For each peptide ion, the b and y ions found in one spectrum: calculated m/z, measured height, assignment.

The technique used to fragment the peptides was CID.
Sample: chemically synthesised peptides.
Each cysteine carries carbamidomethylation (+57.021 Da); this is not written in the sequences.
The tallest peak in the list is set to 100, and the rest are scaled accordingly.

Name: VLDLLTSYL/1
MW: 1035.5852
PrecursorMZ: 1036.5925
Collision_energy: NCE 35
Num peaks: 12
295.165 1 y2
328.187 5 b3
382.197 1 y3
441.271 10 b4
483.245 5 y4
554.355 17 b5
596.329 7 y5
655.403 14 b6
709.413 2 y6
742.435 30 b7
824.440 5 y7
905.498 100 b8

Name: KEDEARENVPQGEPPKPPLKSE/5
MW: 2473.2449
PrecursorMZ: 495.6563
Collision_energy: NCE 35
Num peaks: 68
148.060 1 y1
182.097 1 y3²⁺
187.090 3 b3²⁺
235.092 2 y2
243.789 1 b6³⁺
258.145 1 b2
287.129 1 b5²⁺
287.166 1 y5²⁺
299.180 1 y8³⁺
331.531 12 y9³⁺
335.692 4 y6²⁺
357.840 1 b9³⁺
363.187 1 y3
365.180 1 b6²⁺
373.172 1 b3
374.545 1 y10³⁺
390.191 3 b10³⁺
393.552 1 y11³⁺
399.740 2 y7²⁺
429.701 1 b7²⁺
432.877 11 b11³⁺
436.238 1 y12³⁺
448.266 4 y8²⁺
468.589 100 y13³⁺
476.271 2 y4
486.723 16 b8²⁺
502.214 1 b4
527.250 1 b14³⁺
539.626 1 y15³⁺
559.601 1 b15³⁺
561.314 3 y10²⁺
573.251 2 b5
573.324 2 y5
584.783 6 b10²⁺
589.824 28 y11²⁺
602.299 1 b16³⁺
634.650 1 b17³⁺
634.674 1 y17³⁺
648.813 33 b11²⁺
653.854 6 y12²⁺
658.353 1 y18³⁺
667.001 1 b18³⁺
670.377 11 y6
677.323 11 b12²⁺
701.367 1 y19³⁺
702.380 24 y13²⁺
704.695 1 b19³⁺
729.353 1 b6
739.710 1 y20³⁺
741.845 7 b13²⁺
747.394 1 b20³⁺
776.405 1 b21³⁺
782.724 1 y21³⁺
790.371 1 b14²⁺
798.472 1 y7
838.897 1 b15²⁺
858.395 1 b7
873.457 1 y16²⁺
895.525 2 y8
951.471 1 b17²⁺
951.508 1 y17²⁺
972.438 1 b8
992.578 1 y9
1056.540 1 b19²⁺
1071.506 1 b9
1109.061 1 y20²⁺
1168.559 1 b10
1178.642 1 y11

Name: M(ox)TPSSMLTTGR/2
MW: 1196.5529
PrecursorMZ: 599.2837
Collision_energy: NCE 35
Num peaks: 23
175.119 1 y1
232.140 2 y2
249.090 22 b2
274.164 1 y5²⁺
333.188 6 y3
346.143 1 b3
383.200 1 y7²⁺
433.175 1 b4
434.236 12 y4
475.242 28 y9²⁺
520.207 1 b5
525.766 1 y10²⁺
547.320 7 y5
651.248 1 b6
678.360 5 y6
764.332 3 b7
765.392 5 y7
852.424 4 y8
865.379 4 b8
949.477 100 y9
966.427 2 b9
1023.449 1 b10
1050.525 2 y10